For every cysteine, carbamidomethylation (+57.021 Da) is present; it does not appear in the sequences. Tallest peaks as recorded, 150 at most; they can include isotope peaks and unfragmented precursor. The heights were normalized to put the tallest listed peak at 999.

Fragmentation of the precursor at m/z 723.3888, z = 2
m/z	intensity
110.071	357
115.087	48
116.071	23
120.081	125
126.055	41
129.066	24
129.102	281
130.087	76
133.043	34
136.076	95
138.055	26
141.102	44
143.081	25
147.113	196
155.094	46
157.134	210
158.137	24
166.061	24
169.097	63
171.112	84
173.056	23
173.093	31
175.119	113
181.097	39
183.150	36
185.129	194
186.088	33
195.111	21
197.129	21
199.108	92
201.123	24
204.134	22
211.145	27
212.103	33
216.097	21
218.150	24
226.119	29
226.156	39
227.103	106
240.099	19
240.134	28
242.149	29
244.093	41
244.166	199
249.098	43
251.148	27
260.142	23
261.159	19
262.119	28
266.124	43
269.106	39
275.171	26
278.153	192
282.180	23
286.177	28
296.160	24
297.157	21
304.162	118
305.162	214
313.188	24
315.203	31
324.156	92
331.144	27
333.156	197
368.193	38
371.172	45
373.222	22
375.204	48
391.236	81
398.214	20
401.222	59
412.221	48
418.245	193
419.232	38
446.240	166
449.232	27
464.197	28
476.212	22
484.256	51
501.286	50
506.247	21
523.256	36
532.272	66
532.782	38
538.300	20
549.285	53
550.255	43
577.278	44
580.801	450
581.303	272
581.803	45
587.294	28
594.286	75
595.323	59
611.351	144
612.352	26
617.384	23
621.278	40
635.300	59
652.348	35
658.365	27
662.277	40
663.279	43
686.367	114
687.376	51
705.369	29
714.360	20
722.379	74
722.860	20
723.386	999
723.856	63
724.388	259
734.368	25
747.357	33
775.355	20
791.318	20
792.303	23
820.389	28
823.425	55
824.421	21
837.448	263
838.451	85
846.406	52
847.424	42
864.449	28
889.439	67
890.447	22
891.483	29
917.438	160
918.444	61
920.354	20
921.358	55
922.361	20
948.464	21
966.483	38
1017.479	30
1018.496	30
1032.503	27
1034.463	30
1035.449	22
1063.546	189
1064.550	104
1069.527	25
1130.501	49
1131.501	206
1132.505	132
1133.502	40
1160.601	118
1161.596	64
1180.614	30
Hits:
#1 AITPPEPEPAGAAPK (secure)
Modified residues: none | Elemental formula: C65H104N16O21 | Calculated mass: 1444.7562 Da | Mass error: +4.7 ppm | Intensity explained: 41% | Bond coverage: 9 of 14 | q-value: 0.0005 | Species: Oryctolagus cuniculus | Order taken from the database: A1-I2, P7-E8, P9-A12
Annotation: 129.102 -> y1-H2O; 130.087 -> y1-NH3; 147.113 -> y1; 157.134 -> a2; 158.137 -> a2+i; 185.129 -> b2; 226.119 -> internal PAG; 226.156 -> y2-H2O; 240.134 -> internal AAP; 244.166 -> y2; 286.177 -> b3; 296.160 -> internal TPP; 297.157 -> internal PAGA; 315.203 -> y3; 324.156 -> internal PPE; 368.193 -> internal PAGAA; 419.232 -> y9^2; 532.272 -> y11^2; 550.255 -> internal PPEPE; 580.801 -> y12^2; 581.303 -> y12^2+i; 581.803 -> y12^2+2i; 611.351 -> y7; 612.352 -> y7+i; 723.386 -> precursor^2; 837.448 -> y9; 838.451 -> y9+i; 966.483 -> y10; 1063.546 -> y11; 1064.550 -> y11+i; 1160.601 -> y12; 1161.596 -> y12+i

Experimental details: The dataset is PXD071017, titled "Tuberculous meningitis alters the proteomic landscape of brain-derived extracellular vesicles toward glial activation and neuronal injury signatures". Sampled organism(s): Oryctolagus cuniculus. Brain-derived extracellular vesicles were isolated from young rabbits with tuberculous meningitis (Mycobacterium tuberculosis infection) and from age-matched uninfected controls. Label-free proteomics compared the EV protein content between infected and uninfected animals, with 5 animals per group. Recorded for this sample: material: brain-derived extracellular vesicles. Digest: trypsin. Instrument for these spectra: Orbitrap Exploris 240.